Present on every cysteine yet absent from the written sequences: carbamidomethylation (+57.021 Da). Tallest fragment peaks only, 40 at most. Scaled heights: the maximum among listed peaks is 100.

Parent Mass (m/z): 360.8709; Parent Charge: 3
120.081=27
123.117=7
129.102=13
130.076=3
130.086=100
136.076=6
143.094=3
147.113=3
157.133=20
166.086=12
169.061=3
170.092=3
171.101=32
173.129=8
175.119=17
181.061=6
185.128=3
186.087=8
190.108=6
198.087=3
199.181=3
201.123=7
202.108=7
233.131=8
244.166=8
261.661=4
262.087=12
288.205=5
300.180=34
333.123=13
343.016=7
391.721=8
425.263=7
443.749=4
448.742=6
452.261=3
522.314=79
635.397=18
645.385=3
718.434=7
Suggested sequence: LANM[Oxidation]LPHLR
ID confidence: secure
Not ruled out: none in contention
PTMs: oxidation on M4
Precursor error: -0.1 ppm
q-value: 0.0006
Precursor neutral mass: 1079.591 Da
Stretches of unproven order: L1-A2
Identified fragments:
157.133	a2
175.119	y1
185.128	b2
261.661	y4++
288.205	y2
333.123	int. ANM[Oxidation]
391.721	y6++
425.263	y3
448.742	y7++
522.314	y4
635.397	y5
718.434	y6-CH4SO

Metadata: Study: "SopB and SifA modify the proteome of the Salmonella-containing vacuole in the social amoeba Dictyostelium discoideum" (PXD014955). Species in the dataset: Dictyostelium discoideum and Salmonella enterica subsp. enterica serovar Typhimurium str. 14028S. The study asks how the Salmonella Typhimurium effectors SopB and SifA remodel the Salmonella-containing vacuole in the amoeba Dictyostelium discoideum. Fractions enriched in the vacuoles were isolated from amoebae infected with wild-type, sopB or sifA bacteria and analysed by gel-fractionated shotgun proteomics. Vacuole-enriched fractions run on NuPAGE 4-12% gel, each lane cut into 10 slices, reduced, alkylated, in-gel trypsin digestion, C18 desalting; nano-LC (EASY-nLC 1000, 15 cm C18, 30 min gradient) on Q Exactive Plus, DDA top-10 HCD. Conditions of this sample: fraction: gel slice 1. Proteins were cut into peptides with trypsin. Fragmentation type: HCD.